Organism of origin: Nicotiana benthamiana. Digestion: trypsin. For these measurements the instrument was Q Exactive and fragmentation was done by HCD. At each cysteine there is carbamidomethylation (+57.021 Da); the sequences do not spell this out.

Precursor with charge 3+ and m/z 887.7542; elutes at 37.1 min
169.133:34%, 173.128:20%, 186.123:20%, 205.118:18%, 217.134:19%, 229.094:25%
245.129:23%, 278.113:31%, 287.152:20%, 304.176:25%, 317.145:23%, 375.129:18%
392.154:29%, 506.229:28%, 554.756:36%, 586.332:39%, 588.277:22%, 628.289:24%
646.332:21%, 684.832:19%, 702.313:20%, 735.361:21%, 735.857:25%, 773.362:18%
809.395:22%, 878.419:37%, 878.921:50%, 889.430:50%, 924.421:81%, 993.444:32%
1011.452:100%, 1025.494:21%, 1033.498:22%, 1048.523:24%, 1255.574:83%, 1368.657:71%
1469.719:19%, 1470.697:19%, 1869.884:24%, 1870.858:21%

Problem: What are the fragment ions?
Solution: 205.118: y2 | 304.176: b2 | 646.332: b6 | 809.395: b7 | 924.421: b8 | 1011.452: b9 | 506.229: b9 2+ | 554.756: b10 2+ | 1255.574: b11 | 628.289: b11 2+ | 1368.657: b12 | 684.832: b12 2+ | 735.361: b13 2+ | 878.419: b16 2+ | 1869.884: b18 | 1033.498: b20 2+ | 287.152: b2-NH3 | 993.444: b9-H2O | 217.134: int(PF-CO) | 229.094: int(NN) | 245.129: int(PF) | 278.113: int(YN) | 317.145: int(TTN) | 392.154: int(YNN) | 588.277: int(PVYNN) | 735.857: b13 2+ isotope | 878.921: b16 2+ isotope

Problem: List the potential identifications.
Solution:
#1 FRPSSAYDSPFLTTNAGGPVYNNVS (confidence 99%)

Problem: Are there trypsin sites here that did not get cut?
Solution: No site was missed.

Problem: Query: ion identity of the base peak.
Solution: m/z 1011.452 represents b9, namely the first 9 residues (FRPSSAYDS), charge 1+.

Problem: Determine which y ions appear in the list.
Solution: y2.

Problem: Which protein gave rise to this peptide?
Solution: Catalase isozyme 1 (CAT-1, P49319, Nicotiana tabacum), residues 6 to 30 (not unique: other genes encoding it, 2).